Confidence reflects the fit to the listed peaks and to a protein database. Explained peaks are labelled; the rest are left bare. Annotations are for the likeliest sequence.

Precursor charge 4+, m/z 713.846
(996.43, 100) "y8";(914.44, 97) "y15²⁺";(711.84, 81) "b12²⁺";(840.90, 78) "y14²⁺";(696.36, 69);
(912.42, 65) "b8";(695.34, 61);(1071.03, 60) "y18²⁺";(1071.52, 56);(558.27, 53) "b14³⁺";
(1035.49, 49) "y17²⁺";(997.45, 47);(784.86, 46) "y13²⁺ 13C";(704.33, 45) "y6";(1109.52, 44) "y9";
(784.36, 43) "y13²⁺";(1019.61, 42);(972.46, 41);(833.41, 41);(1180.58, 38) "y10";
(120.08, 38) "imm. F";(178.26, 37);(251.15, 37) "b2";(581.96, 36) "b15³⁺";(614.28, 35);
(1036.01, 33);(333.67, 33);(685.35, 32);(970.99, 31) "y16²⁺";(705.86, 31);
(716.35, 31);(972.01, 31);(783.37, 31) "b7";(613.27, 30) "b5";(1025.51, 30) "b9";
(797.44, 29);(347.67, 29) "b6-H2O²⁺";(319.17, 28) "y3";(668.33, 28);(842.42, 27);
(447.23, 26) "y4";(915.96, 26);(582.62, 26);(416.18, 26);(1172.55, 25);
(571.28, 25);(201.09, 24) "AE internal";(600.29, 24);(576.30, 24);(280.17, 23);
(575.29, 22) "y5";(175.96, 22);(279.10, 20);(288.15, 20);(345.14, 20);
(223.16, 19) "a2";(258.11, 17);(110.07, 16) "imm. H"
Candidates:
1. HLNM(+15.99)TVAELFLDIHAIYEEQQGSR with a sodium ion in place of a proton (+21.982 Da) (unlocalised): highly likely
Neutral mass: 2851.355 Da

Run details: Recorded for this sample: organism: Saccharomyces cerevisiae. enzyme=trypsin. Which fragmentation method? HCD.